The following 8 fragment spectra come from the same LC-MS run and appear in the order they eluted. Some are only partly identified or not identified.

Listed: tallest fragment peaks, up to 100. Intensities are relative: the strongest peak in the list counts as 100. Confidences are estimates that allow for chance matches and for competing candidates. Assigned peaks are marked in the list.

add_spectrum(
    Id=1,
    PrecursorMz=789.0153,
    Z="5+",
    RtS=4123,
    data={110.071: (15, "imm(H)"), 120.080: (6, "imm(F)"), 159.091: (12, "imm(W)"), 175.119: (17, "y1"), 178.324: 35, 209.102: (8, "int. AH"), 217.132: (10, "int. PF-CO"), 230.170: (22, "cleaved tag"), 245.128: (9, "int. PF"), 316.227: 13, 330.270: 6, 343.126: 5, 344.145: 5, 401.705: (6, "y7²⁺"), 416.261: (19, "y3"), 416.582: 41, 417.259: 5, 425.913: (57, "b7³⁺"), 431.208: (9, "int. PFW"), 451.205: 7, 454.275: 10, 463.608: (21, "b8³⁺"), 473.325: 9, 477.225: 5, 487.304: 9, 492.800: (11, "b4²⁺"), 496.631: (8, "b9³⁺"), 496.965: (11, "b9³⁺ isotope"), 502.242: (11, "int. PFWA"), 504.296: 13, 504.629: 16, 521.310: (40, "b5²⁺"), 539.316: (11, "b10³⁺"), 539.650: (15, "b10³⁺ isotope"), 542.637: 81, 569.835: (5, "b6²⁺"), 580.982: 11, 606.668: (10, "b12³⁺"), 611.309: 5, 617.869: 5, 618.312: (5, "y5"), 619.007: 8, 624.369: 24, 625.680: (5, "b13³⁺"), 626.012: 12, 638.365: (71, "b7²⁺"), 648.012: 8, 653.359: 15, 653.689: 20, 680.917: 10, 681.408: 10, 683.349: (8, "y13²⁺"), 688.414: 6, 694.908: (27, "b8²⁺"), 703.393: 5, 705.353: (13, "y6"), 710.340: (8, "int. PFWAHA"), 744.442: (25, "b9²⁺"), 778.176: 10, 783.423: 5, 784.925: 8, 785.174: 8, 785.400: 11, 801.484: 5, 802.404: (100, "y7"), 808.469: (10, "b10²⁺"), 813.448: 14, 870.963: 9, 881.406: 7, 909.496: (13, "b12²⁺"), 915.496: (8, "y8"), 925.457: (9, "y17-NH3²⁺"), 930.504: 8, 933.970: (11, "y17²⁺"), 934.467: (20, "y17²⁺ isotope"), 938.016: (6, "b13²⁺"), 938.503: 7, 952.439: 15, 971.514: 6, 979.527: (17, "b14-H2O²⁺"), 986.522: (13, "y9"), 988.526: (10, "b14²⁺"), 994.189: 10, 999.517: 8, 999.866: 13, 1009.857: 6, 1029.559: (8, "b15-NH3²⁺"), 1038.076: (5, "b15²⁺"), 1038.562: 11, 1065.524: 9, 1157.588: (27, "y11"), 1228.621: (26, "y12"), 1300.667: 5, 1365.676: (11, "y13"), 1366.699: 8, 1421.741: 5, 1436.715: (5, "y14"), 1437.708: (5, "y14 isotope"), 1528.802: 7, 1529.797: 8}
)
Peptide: [+229.1629]-YSFK[+229.1629]GPHLVQSDGTVPFWAHAGNAIPSSDQIR [0.99]
Chemical formula: C174[13C]8H272N46[15N]2O50; Precursor error: -0.6 ppm; Intensity explained: 57%; Protein match: Protein ERGIC-53 (LMAN1, P49257); Protein positions: 50-81; Organism: Homo sapiens; Observed mass: 3940.040 Da

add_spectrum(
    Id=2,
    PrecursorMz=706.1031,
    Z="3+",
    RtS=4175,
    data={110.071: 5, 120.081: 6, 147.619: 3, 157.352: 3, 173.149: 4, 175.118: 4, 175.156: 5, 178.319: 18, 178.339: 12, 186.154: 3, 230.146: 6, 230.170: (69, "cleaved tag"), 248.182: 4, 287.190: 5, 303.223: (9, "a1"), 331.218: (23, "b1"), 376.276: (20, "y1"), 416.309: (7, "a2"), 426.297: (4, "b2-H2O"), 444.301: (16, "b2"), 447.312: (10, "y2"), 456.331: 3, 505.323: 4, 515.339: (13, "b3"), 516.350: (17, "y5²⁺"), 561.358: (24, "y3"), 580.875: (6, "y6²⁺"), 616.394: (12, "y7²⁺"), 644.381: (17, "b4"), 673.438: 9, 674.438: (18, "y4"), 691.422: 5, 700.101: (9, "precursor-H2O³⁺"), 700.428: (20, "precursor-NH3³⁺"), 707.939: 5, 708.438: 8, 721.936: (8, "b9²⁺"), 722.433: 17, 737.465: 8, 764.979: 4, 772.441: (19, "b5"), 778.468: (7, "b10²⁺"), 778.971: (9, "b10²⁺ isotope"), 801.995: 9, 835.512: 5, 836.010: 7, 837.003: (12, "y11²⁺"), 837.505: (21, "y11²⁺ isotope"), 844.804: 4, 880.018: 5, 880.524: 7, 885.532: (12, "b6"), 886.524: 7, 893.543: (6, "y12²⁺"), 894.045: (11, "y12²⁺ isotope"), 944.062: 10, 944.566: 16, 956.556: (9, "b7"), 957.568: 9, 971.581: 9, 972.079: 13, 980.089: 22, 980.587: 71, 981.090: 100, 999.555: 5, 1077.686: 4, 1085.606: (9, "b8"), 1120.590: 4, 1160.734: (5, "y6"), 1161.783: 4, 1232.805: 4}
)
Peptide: [+229.1629]-TIAEQLAEK[+229.1629]INAK[+229.1629] [0.99]
Chemical formula: C86[13C]12H169N20[15N]3O27; Precursor error: +0.1 ppm; Intensity explained: 48%; Protein match: Probable ATP-dependent RNA helicase DDX46 (DDX46, Q7L014); Protein positions: 895-907; Organism: Homo sapiens; Observed mass: 2115.287 Da

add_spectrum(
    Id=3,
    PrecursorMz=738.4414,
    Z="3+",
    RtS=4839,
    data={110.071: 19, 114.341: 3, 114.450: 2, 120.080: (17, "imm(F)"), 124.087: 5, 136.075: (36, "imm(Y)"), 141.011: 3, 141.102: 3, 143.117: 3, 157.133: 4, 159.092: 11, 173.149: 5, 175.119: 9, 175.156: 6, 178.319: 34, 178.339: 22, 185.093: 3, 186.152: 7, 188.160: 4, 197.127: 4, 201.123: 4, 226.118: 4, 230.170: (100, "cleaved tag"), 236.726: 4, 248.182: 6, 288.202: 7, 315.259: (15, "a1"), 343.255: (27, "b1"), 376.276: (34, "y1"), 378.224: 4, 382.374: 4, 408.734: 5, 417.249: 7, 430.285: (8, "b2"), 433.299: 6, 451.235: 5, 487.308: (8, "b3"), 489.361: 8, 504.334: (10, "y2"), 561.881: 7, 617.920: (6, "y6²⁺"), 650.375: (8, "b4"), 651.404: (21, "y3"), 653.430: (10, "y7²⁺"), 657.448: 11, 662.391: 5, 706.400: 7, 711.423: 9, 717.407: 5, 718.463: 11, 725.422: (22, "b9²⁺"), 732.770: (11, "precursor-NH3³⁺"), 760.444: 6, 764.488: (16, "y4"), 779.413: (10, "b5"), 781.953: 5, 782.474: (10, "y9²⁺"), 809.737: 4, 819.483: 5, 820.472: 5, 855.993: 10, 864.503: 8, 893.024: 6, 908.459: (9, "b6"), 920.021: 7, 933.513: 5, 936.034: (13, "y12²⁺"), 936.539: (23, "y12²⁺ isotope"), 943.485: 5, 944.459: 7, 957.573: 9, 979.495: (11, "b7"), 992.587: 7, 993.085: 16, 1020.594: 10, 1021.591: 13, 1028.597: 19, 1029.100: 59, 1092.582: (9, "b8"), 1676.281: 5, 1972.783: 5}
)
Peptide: [+229.1629]-LSGYEEALK[+229.1629]IFQK[+229.1629] [0.99]
Chemical formula: C95[13C]12H172N19[15N]3O27; Precursor error: -2.4 ppm; Intensity explained: 47%; Protein match: Cytoskeleton-associated protein 5 (CKAP5, Q14008); Protein positions: 25-37; Organism: Homo sapiens; Observed mass: 2212.302 Da

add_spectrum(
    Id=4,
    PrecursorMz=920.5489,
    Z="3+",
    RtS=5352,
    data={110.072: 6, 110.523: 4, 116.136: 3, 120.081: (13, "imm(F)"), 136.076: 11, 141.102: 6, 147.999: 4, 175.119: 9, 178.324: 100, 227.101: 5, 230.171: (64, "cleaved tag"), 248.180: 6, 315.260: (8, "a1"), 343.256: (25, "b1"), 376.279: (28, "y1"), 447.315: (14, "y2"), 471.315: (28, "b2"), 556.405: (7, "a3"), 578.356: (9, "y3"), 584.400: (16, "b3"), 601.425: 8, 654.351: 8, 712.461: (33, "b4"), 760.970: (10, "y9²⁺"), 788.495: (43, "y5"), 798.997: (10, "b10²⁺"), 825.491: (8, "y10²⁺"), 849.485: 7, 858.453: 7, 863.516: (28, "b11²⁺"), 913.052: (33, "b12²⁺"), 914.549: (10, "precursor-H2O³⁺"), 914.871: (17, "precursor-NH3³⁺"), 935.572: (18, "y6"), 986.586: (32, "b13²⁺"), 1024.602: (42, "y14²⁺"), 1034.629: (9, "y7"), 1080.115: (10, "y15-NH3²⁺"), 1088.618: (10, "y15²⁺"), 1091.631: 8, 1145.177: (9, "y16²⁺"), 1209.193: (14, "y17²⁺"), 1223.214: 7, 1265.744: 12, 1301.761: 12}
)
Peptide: [+229.1629]-IQLQPTSIEK[+229.1629]EVFPIMAK[+229.1629] [0.99]
Chemical formula: C119[13C]12H218N25[15N]3O33S; Precursor error: -1.0 ppm; Intensity explained: 71%; Protein match: Mannose-1-phosphate guanylyltransferase catalytic subunit beta (GMPPB, Q9Y5P6); Protein positions: 186-203; Organism: Homo sapiens; Observed mass: 2758.625 Da

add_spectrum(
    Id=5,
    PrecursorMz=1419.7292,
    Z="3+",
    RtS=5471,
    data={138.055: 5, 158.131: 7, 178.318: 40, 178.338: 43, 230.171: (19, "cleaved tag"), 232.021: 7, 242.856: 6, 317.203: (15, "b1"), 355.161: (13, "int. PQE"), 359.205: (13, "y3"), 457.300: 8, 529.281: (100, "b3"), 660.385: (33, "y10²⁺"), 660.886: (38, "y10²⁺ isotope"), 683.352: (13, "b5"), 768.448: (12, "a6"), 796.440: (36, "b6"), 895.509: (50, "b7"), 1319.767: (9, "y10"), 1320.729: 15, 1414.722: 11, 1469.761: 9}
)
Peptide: [+229.1629]-SPDPGIVPQEAPVGNSLSELSEENFDGK[+229.1629]FANLTPSR [0.60]
Observed mass: 4256.166 Da

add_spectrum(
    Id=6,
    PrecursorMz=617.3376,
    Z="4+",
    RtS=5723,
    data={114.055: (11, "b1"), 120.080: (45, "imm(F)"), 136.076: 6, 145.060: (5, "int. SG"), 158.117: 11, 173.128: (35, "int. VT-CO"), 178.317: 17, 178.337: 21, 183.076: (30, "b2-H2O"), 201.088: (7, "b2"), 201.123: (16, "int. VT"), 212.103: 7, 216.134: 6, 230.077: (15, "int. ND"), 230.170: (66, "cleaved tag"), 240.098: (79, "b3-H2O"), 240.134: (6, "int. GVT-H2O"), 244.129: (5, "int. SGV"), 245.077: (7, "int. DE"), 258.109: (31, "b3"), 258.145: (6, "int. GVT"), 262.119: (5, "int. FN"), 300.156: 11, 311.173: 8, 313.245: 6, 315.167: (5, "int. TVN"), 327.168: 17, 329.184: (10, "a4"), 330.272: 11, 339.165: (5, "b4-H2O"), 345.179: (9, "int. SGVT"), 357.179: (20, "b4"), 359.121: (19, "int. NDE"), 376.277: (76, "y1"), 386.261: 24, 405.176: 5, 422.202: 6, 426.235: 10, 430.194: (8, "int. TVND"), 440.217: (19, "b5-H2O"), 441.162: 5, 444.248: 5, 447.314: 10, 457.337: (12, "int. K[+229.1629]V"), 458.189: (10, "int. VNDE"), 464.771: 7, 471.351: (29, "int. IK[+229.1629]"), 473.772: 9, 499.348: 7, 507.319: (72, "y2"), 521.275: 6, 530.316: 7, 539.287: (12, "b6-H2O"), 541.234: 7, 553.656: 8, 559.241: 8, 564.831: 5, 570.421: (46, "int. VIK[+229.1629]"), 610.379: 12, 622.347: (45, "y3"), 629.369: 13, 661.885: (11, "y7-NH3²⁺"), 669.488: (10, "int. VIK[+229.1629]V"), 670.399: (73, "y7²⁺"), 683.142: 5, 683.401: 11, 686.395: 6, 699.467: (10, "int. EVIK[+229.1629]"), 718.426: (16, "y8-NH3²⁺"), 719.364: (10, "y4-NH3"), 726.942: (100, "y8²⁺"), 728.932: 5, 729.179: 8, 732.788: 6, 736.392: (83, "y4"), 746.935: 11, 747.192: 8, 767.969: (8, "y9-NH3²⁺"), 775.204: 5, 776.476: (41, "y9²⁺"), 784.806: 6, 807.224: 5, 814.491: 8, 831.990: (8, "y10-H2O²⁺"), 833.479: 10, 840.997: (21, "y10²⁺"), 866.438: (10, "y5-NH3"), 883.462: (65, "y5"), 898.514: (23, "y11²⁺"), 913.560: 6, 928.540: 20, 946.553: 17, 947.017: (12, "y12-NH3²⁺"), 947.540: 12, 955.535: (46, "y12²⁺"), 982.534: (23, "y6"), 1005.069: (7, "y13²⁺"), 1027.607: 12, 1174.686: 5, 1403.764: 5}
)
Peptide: [+42.0106]-ASGVTVNDEVIK[+229.1629]VFNDMK[+229.1629] [0.99]
Chemical formula: C103[13C]8H182N24[15N]2O34S; Precursor error: -1.2 ppm; Intensity explained: 75%; Protein match: Cofilin-2 (CFL2, Q9Y281); Protein positions: 2-19; Organism: Homo sapiens; Observed mass: 2465.321 Da

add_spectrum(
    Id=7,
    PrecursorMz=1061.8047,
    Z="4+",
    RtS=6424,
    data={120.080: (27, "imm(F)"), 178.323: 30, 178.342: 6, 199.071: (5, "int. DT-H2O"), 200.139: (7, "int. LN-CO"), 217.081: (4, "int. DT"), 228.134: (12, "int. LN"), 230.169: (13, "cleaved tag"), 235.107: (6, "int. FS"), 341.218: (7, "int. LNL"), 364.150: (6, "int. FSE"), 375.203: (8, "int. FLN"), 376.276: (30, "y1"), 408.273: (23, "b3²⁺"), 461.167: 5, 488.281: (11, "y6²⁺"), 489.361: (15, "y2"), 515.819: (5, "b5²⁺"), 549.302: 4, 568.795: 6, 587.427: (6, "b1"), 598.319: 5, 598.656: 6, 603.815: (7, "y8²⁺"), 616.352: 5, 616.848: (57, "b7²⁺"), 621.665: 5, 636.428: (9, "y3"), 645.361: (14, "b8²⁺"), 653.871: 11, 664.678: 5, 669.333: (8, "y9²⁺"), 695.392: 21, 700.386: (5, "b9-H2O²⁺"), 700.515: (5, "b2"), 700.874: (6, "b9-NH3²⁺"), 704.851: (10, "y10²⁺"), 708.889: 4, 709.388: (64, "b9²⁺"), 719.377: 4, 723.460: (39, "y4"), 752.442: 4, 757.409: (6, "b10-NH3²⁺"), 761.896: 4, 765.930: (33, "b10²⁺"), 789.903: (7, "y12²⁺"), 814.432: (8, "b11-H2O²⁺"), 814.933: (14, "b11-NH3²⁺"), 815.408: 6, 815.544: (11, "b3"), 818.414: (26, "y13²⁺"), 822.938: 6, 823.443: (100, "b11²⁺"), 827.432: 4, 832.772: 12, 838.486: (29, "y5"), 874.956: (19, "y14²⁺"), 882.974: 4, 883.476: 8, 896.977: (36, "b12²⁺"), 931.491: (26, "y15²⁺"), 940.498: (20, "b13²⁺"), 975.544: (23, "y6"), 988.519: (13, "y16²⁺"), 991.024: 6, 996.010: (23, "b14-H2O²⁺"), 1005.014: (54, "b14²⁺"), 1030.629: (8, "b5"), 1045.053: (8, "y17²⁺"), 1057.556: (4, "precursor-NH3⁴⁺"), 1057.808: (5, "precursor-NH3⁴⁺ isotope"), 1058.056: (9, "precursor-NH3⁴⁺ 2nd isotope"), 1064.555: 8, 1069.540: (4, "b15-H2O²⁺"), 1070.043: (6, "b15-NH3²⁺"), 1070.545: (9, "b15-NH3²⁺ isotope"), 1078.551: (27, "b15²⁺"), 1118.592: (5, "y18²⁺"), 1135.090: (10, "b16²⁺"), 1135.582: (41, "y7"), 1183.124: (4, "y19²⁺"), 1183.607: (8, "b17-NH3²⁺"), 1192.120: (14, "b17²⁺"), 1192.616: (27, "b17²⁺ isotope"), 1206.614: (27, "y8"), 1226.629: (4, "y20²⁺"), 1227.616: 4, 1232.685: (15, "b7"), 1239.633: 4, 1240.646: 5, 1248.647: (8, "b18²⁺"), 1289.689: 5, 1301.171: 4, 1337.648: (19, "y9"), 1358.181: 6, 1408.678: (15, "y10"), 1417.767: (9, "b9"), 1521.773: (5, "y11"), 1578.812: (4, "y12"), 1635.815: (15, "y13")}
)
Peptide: [+229.1629]-K[+229.1629]LDTNSDGQLDFSEFLNLIGGLAMAC[+57.0215]HDSFLK[+229.1629] [0.99]
Chemical formula: C180[13C]12H302N43[15N]3O57S2; Precursor error: -0.1 ppm; Intensity explained: 85%; Protein match: Protein S100-A11 (S100A11, P31949); Protein positions: 66-97; Organism: Homo sapiens; Observed mass: 4243.190 Da

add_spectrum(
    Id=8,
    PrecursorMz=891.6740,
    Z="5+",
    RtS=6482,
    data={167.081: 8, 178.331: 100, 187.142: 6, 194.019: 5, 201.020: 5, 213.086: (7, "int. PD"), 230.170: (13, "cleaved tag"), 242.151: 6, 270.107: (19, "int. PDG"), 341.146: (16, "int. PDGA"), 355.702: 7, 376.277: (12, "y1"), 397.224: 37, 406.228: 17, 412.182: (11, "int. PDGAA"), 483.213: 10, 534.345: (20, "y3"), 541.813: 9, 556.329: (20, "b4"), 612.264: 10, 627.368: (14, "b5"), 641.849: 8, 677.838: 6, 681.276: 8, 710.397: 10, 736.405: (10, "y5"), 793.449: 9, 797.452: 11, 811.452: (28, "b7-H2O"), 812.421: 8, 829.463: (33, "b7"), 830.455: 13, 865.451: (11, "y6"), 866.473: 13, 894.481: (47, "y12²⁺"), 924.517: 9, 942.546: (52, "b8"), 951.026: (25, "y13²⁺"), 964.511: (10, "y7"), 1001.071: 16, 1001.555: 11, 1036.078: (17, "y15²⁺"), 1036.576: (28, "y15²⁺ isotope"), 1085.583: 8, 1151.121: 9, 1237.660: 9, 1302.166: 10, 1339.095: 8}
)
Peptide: [+229.1629]-TGPAATTLPDGAAAESLVESSEVAVIGFFK[+229.1629]DVESDSAK[+229.1629] [0.90]
Chemical formula: C188[13C]12H320N43[15N]3O67; Precursor error: -0.5 ppm; Intensity explained: 51%; Protein match: Protein disulfide-isomerase (P4HB, P07237); Protein positions: 133-170; Organism: Homo sapiens; Observed mass: 4453.334 Da

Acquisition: The biological material was derived from Homo sapiens. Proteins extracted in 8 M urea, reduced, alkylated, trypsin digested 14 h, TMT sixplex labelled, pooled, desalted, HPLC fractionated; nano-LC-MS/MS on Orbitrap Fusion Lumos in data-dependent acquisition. Recorded for this sample: material: cultured cells. The protein sample was treated with trypsin for digestion. Fragment spectra were generated by HCD and measured on Orbitrap Fusion Lumos.